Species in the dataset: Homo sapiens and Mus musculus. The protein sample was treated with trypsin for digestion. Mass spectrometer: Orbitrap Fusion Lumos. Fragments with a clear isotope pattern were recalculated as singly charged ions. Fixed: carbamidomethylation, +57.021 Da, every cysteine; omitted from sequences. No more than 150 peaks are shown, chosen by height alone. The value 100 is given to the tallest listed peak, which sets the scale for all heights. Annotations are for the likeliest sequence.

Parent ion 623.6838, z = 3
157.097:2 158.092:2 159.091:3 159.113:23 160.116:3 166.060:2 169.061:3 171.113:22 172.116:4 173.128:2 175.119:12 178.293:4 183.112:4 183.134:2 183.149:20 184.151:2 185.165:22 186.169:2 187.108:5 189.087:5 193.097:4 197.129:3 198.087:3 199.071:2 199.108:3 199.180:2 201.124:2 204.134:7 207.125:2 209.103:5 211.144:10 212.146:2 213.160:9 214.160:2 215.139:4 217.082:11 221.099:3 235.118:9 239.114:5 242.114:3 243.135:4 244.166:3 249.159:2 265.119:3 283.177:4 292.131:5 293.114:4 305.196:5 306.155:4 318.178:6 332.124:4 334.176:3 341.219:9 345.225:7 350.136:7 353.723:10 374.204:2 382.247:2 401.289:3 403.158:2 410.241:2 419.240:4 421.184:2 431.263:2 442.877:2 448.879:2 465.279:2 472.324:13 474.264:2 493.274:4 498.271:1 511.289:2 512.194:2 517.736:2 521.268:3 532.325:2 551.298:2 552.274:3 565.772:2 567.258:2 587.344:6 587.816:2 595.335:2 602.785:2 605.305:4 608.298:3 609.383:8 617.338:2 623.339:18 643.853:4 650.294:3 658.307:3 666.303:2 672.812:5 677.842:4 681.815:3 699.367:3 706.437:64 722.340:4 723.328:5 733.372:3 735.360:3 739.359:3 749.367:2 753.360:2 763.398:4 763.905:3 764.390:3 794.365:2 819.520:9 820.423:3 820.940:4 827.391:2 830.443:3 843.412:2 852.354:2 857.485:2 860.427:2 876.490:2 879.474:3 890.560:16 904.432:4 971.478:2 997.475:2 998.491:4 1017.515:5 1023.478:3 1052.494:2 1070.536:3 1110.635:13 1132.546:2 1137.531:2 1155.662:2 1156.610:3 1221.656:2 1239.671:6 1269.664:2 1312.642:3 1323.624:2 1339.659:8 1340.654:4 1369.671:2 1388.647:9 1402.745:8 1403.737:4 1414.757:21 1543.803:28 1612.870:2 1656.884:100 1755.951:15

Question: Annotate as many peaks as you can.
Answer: 175.119 y(1); 345.225 y(3); 474.264 y(4); 857.485 y(8); 1017.515 y(9); 643.853 y(11) 2+; 1414.757 y(12); 1543.803 y(13); 1656.884 y(14); 1755.951 y(15); 213.160 b(2); 158.092 y(1)-NH3; 1269.664 y(11)-NH3; 699.367 y(12)-NH3 2+; 763.398 y(13)-H2O 2+; 498.271 b(8)-NH3 2+; 185.165 a(2); 186.169 a(2) iso1; 763.905 y(13)-H2O 2+ iso1

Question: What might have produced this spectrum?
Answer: LVLEQLRCNGVLEGIR
Match confidence: almost certain, 99%